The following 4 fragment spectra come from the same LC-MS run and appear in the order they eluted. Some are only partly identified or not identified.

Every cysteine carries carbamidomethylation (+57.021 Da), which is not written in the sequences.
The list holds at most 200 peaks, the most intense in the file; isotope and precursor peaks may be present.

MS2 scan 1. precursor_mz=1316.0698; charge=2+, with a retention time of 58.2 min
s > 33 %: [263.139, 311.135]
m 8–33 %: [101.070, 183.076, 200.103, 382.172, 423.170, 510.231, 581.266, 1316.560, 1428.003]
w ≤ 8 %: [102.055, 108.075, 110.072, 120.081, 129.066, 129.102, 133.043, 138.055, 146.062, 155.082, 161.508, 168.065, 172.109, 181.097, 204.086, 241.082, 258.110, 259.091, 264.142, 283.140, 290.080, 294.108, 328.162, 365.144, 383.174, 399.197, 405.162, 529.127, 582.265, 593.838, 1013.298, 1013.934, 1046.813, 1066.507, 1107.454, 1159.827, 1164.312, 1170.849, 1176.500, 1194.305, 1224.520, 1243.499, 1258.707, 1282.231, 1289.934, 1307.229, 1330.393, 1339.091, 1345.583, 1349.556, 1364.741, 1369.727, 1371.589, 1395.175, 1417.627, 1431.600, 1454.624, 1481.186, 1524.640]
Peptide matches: unidentified

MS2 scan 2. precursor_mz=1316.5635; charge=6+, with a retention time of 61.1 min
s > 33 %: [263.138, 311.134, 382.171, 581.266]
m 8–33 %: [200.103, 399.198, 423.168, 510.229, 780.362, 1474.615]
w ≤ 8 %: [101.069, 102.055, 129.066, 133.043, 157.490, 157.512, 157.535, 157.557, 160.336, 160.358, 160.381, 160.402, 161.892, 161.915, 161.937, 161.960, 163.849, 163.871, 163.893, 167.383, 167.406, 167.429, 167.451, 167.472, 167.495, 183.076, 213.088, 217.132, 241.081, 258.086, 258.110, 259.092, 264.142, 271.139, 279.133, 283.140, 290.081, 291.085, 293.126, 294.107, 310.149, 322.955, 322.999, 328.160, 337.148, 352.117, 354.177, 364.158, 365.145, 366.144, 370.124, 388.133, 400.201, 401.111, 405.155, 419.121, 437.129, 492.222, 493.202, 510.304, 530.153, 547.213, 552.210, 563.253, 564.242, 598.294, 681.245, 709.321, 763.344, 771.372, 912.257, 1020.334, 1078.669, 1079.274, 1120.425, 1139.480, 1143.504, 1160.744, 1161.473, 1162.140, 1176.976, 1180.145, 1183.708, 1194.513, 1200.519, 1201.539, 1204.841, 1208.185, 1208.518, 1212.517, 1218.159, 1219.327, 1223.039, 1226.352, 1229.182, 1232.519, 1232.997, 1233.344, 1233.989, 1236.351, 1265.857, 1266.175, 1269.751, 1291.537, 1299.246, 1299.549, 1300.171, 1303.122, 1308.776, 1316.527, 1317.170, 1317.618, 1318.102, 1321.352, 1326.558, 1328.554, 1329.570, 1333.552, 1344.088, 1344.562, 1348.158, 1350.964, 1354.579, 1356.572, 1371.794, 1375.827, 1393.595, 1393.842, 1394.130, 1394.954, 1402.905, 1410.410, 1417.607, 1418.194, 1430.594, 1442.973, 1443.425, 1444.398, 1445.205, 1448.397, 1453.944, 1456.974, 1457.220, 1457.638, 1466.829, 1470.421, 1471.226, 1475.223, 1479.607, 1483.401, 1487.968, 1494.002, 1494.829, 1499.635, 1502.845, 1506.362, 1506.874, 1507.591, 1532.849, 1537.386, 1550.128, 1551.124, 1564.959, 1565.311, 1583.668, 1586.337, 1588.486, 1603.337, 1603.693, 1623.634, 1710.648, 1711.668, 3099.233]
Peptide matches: no confident match

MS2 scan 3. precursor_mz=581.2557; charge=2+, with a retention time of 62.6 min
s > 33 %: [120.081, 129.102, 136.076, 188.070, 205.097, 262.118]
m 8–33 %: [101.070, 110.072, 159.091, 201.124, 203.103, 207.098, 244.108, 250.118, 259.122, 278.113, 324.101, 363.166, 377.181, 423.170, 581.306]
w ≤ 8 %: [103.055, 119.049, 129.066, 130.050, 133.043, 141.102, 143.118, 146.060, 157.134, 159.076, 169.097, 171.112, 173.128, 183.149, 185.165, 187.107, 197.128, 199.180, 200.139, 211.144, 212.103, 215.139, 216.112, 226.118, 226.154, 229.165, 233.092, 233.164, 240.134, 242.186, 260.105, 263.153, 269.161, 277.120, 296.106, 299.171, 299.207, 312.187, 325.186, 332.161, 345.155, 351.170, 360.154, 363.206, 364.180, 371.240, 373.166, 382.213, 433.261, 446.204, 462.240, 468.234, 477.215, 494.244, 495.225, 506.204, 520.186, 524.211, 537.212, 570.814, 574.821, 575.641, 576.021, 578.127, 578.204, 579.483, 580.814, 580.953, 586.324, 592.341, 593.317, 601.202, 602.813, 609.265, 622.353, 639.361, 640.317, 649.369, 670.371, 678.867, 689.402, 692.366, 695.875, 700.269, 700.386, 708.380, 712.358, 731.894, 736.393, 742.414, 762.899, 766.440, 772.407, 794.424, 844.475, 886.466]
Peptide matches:
* NYVCYVTGW (98%)
Modified residues: only the fixed ones
Protein match: Chymotrypsin-like elastase family member 2A (Cela2a, P05208)
Ion assignments:
* 205.097 = y1
* 136.076 = immonium Y
* 262.118 = y2
* 159.091 = immonium W
* 250.118 = a2
* 377.181 = b3
* 423.170 = internal-YVC
* 278.113 = b2
* 244.108 = y2-H2O
* 363.166 = y3
* 133.043 = immonium C(cam)
* 260.105 = b2-H2O
* 700.269 = b5
* 537.212 = b4
* 345.155 = y3-H2O
* 520.186 = b4-NH3
* 360.154 = b3-NH3

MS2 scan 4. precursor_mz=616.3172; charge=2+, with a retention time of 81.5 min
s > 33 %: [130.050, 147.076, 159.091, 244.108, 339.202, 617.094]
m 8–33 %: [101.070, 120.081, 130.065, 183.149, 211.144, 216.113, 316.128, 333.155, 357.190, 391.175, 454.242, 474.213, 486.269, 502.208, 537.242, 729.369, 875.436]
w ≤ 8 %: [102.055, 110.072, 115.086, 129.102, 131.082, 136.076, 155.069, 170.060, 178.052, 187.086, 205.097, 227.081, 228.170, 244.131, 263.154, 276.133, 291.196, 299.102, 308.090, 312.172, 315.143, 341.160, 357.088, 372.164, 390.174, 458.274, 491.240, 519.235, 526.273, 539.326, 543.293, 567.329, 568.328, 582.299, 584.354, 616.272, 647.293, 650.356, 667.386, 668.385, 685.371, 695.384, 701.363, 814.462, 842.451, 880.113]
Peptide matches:
* WGLPLQFGWQ (99%)
Modified residues: none
Ion assignments:
* 147.076 = y1
* 244.108 = b2
* 159.091 = immonium W
* 130.050 = y1-NH3
* 339.202 = internal-PLQ
* 333.155 = y2
* 391.175 = internal-FGW
* 120.081 = immonium F
* 316.128 = y2-NH3
* 875.436 = y7
* 183.149 = internal-LP-CO
* 537.242 = y4
* 729.369 = internal-PLQFGW
* 211.144 = internal-LP
* 101.070 = immonium Q
* 454.242 = b4
* 357.190 = b3
* 486.269 = internal-PLQF
* 216.113 = a2
* 667.386 = a6
* 390.174 = y3
* 695.384 = b6
* 814.462 = a7
* 567.329 = b5
* 519.235 = y4-H2O
* 543.293 = internal-PLQFG
* 842.451 = b7
* 276.133 = internal-QF
* 315.143 = y2-H2O
* 205.097 = internal-FG
* 372.164 = y3-H2O
* 568.328 = b5 13C
* 668.385 = a6 13C

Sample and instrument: The specimen is from Mus musculus. The study asks whether raised plasma GLP-1 and PYY after bariatric surgery come from changes in gut hormone production. Peptides were profiled in stomach, intestinal regions and pancreas of mice after vertical sleeve gastrectomy or sham surgery. The sample: extract: 80% acetonitrile supernatant, HLB solid phase extraction, reduced and alkylated peptides. No protease step here; the peptides were measured undigested. MS instrument: Q Exactive.